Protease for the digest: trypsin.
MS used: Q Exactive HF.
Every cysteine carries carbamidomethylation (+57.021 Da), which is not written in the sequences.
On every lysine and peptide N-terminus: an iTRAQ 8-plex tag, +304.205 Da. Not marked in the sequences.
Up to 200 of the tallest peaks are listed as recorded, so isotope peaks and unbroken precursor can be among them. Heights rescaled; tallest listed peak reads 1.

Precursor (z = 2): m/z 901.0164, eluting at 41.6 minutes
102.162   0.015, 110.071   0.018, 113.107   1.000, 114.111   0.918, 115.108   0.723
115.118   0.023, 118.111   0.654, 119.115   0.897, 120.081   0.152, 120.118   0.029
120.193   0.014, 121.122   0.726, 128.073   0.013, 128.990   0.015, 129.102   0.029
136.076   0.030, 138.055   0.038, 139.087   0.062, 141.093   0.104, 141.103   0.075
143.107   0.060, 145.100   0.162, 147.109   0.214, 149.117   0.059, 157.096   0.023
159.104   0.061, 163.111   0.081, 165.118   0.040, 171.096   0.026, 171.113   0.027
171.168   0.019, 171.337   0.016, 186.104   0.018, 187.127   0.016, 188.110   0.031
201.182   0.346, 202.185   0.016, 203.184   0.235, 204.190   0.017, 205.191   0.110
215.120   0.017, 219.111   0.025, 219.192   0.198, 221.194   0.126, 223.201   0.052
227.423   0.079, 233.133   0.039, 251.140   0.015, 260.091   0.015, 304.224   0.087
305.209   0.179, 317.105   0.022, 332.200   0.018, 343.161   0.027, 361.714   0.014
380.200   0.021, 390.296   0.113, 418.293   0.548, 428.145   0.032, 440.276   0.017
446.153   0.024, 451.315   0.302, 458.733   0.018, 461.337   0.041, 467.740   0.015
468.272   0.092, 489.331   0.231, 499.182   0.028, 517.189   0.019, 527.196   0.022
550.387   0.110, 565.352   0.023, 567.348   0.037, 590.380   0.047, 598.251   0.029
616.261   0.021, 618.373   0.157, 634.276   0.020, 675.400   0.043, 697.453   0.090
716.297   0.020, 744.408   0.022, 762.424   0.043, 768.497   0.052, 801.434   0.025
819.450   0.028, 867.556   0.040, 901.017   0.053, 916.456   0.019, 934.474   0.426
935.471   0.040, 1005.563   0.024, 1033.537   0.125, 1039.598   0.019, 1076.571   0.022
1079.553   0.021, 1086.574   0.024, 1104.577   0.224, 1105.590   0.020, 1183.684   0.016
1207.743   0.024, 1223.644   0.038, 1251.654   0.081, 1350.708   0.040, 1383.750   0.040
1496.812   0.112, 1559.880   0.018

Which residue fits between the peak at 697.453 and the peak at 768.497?
Taking the difference yields 71.044, in agreement with alanine (A), residue mass 71.037.

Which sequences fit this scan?
LAEGSGDVAFVK, secure, 99%

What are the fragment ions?
tag reporter 113.107 | tag reporter 114.111 | tag reporter 119.115 | tag reporter 121.122 | tag reporter 115.108 | tag reporter 118.111 | b1 418.293 | b7 934.474 | y1 451.315 | b2 489.331 | b9 1104.577 | cleaved tag 305.209 | b3 618.373 | b8 1033.537 | a1 390.296 | y2 550.387 | y3 697.453 | b10 1251.654 | p(2+) 901.017 | y4 768.497 | a3 590.380 | b4 675.400 | b5 762.424 | a2 461.337 | y11 1383.750 | y5 867.556 | b11 1350.708 | b7 13C 935.471 | a10 1223.644 | tag reporter 120.118 | b6 819.450 | int VA 171.113 | int GDVA 343.161 | b6-H2O 801.434 | int AF 219.111 | b9-H2O 1086.574 | tag reporter 115.118 | b5-H2O 744.408 | b7-H2O 916.456 | y7 1039.598 | y9 1183.684

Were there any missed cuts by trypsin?
Missed cleavages: none.